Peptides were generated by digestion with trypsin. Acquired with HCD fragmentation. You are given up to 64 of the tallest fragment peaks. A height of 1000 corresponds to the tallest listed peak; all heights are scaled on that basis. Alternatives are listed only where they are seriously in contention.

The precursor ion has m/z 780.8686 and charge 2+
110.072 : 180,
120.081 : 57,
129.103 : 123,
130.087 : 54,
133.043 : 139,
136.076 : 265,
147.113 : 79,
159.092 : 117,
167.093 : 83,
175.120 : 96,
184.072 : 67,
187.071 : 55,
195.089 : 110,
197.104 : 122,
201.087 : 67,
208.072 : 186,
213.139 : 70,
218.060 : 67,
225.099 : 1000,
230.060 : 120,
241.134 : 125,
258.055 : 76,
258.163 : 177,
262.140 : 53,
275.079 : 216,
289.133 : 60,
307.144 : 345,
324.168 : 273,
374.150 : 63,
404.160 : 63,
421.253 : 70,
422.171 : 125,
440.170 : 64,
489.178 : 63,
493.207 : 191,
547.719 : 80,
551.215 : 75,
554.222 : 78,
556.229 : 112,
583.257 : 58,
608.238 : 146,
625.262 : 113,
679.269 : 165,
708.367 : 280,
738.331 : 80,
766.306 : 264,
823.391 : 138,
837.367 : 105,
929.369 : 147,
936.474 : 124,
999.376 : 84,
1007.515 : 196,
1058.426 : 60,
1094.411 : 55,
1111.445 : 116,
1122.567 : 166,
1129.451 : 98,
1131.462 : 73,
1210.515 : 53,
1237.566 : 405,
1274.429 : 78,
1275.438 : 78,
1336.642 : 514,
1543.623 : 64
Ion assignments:
  175.120 y1+
  421.253 y3+
  708.367 y6+
  823.391 y7+
  936.474 y8+
  1007.515 y9+
  1237.566 y11+
  1336.642 y12+
  225.099 b2+
  324.168 b3+
  554.222 b5+
  625.262 b6+
  738.331 b7+
  197.104 a2+
  187.071 int. DA
  110.072 immonium H
  120.081 immonium F
Candidates, best first: {"SHVDDAIDTGEFVR": "confident"}
Calculated mass: 1559.7216 Da
Precursor error: +0.7 ppm
Share of listed intensity explained: 42%
Cleavages seen: 8 of 13
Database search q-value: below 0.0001
Measured neutral mass: 1559.723 Da
Likely also present: C(+57.02)NVDLGHGEEVAEYSADADC(+57.02)K (3+), giving y1+ 147.113, b2+ 275.079, y2+ 307.144, b3+ 374.150, y3+ 422.171, b4+ 489.178, y4+ 493.207, y5+ 608.238, y6+ 679.269, y7+ 766.306, y8+ 929.369, b10+ 1111.445, y10+ 1129.451, b11+ 1210.515, y14+ 1543.623